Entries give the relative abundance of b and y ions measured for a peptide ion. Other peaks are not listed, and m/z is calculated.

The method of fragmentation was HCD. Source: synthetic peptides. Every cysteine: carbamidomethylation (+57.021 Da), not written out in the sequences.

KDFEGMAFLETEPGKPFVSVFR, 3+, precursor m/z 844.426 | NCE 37
1. 175.119|18 y1
2. 244.129|9 b2
3. 322.187|2 y2
4. 391.198|7 b3
5. 426.242|3 y7^2
6. 508.288|11 y4
7. 520.240|4 b4
8. 520.250|4 b9^2
9. 567.327|7 y10^2
10. 607.356|8 y5
11. 708.302|5 b6
12. 754.425|10 y6
13. 779.339|13 b7
14. 851.477|100 y7
15. 926.408|18 b8
16. 1036.594|13 y9
17. 1039.492|6 b9
18. 1133.647|54 y10
19. 1168.534|3 b10
20. 1262.689|5 y11
21. 1363.737|10 y12
22. 1492.779|6 y13
23. 1605.864|4 y14

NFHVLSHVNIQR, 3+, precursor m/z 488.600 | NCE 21
1. 175.119|3 y1
2. 262.119|15 b2
3. 303.178|4 y2
4. 315.190|4 y5^2
5. 383.720|7 y6^2
6. 399.178|13 b3
7. 416.262|7 y3
8. 418.214|31 b7^2
9. 427.236|6 y7^2
10. 467.748|20 b8^2
11. 483.778|24 y8^2
12. 498.246|6 b4
13. 524.770|7 b9^2
14. 530.305|40 y4
15. 533.312|44 y9^2
16. 581.312|2 b10^2
17. 601.841|100 y10^2
18. 611.330|3 b5
19. 629.373|23 y5
20. 645.341|2 b11^2
21. 675.375|4 y11^2
22. 698.362|4 b6
23. 835.421|5 b7
24. 853.464|2 y7
25. 966.548|4 y8

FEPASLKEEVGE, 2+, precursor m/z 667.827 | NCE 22
1. 148.060|2 y1
2. 205.082|5 y2
3. 277.118|16 b2
4. 304.150|1 y3
5. 374.171|1 b3
6. 433.193|1 y4
7. 445.208|1 b4
8. 516.256|1 b9^2
9. 529.772|100 y10^2
10. 532.240|1 b5
11. 562.235|1 y5
12. 565.790|1 b10^2
13. 594.293|2 y11^2
14. 594.301|2 b11^2
15. 645.324|1 b6
16. 690.330|2 y6
17. 803.415|1 y7
18. 890.447|4 y8
19. 902.462|1 b8
20. 961.484|1 y9
21. 1031.504|1 b9
22. 1058.536|17 y10
23. 1130.573|2 b10
24. 1187.594|1 b11

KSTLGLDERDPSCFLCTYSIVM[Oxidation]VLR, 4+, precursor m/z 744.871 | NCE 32
1. 175.119|37 y1
2. 216.134|4 b2
3. 288.203|18 y2
4. 317.191|19 y5^2
5. 373.733|4 y6^2
6. 387.271|17 y3
7. 417.249|5 y7^2
8. 430.266|4 b4
9. 487.287|2 b5
10. 498.781|2 y8^2
11. 534.307|42 y4
12. 558.288|11 b10^2
13. 573.951|4 b15^3
14. 600.372|4 b6
15. 629.320|3 y10^2
16. 633.375|90 y5
17. 650.331|13 b12^2
18. 715.398|12 b7
19. 730.346|80 b13^2
20. 746.459|34 y6
21. 759.396|4 y12^2
22. 803.880|100 b14^2
23. 833.491|81 y7
24. 844.441|3 b8
25. 860.422|79 b15^2
26. 940.438|25 b16^2
27. 990.961|25 b17^2
28. 996.555|19 y8
29. 1097.602|15 y9
30. 1115.569|8 b10
31. 1116.009|9 b19^2
32. 1257.633|7 y10

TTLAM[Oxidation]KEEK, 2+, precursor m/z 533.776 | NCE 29
1. 147.113|25 y1
2. 203.103|70 b2
3. 276.155|33 y2
4. 316.187|11 b3
5. 340.668|2 y5^2
6. 376.186|7 y6^2
7. 387.224|5 b4
8. 405.198|10 y3
9. 432.728|98 y7^2
10. 483.252|50 y8^2
11. 680.328|27 y5
12. 751.365|100 y6
13. 791.397|21 b7
14. 864.450|100 y7
15. 920.439|14 b8
16. 965.497|7 y8

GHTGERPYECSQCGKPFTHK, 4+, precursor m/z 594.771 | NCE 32
1. 147.113|19 y1
2. 195.088|100 b2
3. 284.172|10 y2
4. 296.135|17 b3
5. 315.174|6 y5^2
6. 385.219|8 y3
7. 514.233|5 b9^2
8. 594.249|5 b10^2
9. 629.341|62 y5
10. 637.765|12 b11^2
11. 675.308|8 y11^2
12. 675.309|8 y16^3
13. 694.316|20 y17^3
14. 701.794|6 b12^2
15. 727.998|55 y18^3
16. 743.990|14 b19^3
17. 810.320|7 b14^2
18. 814.457|8 y7
19. 869.887|6 y14^2
20. 974.488|6 y8
21. 1027.459|11 b9

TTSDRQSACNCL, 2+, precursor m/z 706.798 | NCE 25
1. 203.103|22 b2
2. 292.133|59 y2
3. 405.162|4 b4
4. 406.175|36 y3
5. 504.214|3 b9^2
6. 561.236|35 b10^2
7. 566.206|36 y4
8. 605.751|15 y10^2
9. 637.243|13 y5
10. 641.251|100 b11^2
11. 656.274|5 y11^2
12. 724.275|9 y6
13. 776.353|29 b7
14. 847.390|71 b8
15. 852.334|4 y7
16. 1007.421|59 b9
17. 1008.435|20 y8
18. 1121.464|67 b10
19. 1123.462|7 y9
20. 1210.494|30 y10
21. 1281.495|3 b11

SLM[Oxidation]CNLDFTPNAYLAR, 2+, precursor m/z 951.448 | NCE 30
1. 175.119|14 y1
2. 201.123|8 b2
3. 246.156|11 y2
4. 348.159|11 b3
5. 359.240|13 y3
6. 508.189|2 b4
7. 522.303|14 y4
8. 593.341|7 y5
9. 735.316|8 b6
10. 804.436|100 y7
11. 905.484|46 y8
12. 1052.552|49 y9
13. 1167.579|66 y10
14. 1280.663|21 y11
15. 1394.706|12 y12
16. 1554.737|9 y13

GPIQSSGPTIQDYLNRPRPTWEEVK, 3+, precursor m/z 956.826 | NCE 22
1. 147.113|14 y1
2. 155.081|43 b2
3. 246.181|36 y2
4. 268.166|32 b3
5. 375.224|6 y3
6. 396.224|43 b4
7. 483.256|24 b5
8. 570.288|13 b6
9. 571.304|5 y9^2
10. 627.310|10 b7
11. 825.410|2 b9
12. 844.449|39 y13^2
13. 901.963|4 y14^2
14. 938.494|21 b10
15. 965.992|6 y15^2
16. 1121.584|37 y18^2
17. 1141.600|3 y9
18. 1150.095|48 y19^2
19. 1181.580|9 b12
20. 1193.611|51 y20^2
21. 1237.127|100 y21^2
22. 1247.627|6 b22^2
23. 1301.156|56 y22^2
24. 1312.149|33 b23^2
25. 1357.698|13 y23^2
26. 1361.683|15 b24^2

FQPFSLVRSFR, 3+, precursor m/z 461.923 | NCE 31
1. 175.119|2 y1
2. 276.134|6 b2
3. 322.187|1 y2
4. 332.698|1 y5^2
5. 389.240|1 y6^2
6. 409.219|1 y3
7. 432.756|3 y7^2
8. 506.290|5 y8^2
9. 554.817|100 y9^2
10. 618.846|1 y10^2
11. 664.389|1 y5
12. 864.505|1 y7
13. 1011.573|1 y8